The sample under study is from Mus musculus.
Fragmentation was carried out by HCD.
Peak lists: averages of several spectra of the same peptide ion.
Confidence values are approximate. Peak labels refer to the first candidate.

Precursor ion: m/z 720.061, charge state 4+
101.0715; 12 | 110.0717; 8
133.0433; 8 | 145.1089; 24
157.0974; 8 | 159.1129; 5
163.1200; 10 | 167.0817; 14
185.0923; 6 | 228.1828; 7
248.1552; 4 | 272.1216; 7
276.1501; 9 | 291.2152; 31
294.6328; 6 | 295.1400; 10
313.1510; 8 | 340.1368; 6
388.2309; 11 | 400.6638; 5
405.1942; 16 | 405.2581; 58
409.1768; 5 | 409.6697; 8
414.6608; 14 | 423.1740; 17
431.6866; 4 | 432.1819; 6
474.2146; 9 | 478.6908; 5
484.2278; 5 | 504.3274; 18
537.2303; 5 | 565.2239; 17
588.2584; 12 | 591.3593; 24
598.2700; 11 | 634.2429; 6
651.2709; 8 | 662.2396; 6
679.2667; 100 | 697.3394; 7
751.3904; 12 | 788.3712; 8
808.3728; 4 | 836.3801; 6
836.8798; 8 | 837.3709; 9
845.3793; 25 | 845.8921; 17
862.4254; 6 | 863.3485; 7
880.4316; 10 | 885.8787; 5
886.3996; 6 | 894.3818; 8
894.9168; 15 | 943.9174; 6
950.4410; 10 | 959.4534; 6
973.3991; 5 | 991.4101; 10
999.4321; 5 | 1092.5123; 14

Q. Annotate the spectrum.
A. b4+ (679.2667), y2+ (405.2581), y1+ (291.2152), y4+ (591.3593), whole tag (145.1089), y3+ (504.3274), b3+ (565.2239), b2+ (405.1942), internal-PS-H2O (167.0817), y8+ (1092.5123), immonium Q (101.0715), y5+ (751.3904), y2-NH3+ (388.2309), b7+ (991.4101), y6+ (880.4316), internal-PSQ-H2O (295.1400), b1+ (276.1501), internal-PS-CO (157.0974), y13-H3PO4++ (788.3712), internal-PSQ (313.1510), immonium C(cam) (133.0433), a4+ (651.2709), y14++ (894.3818), b6+ (863.3485), b4-NH3+ (662.2396), y6-H2O+ (862.4254), internal-PS (185.0923), y15++ (943.9174), b7-H2O+ (973.3991), a3+ (537.2303), a1+ (248.1552)

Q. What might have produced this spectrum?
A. (itraq4)-MEC(cam)NPSQVNGSRNS(ph)PDEC(cam)SVNK(itraq4)
Match probability: 85%
Alternative assignments: (itraq4)-MEC(cam)NPSQVNGS(ph)RNSPDEC(cam)SVNK(itraq4) 15%

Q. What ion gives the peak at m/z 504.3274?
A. The peak at m/z 504.3274 belongs to y3+, i.e. the last 3 residues (VNK), charge 1+.

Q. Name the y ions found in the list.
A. y1, y2, y3, y4, y5, y6, y8, y14 and y15.

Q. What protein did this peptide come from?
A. Transcriptional regulator ERG (Erg, P81270), residues 75 to 96.

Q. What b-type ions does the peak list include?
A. b1, b2, b3, b4, b6 and b7.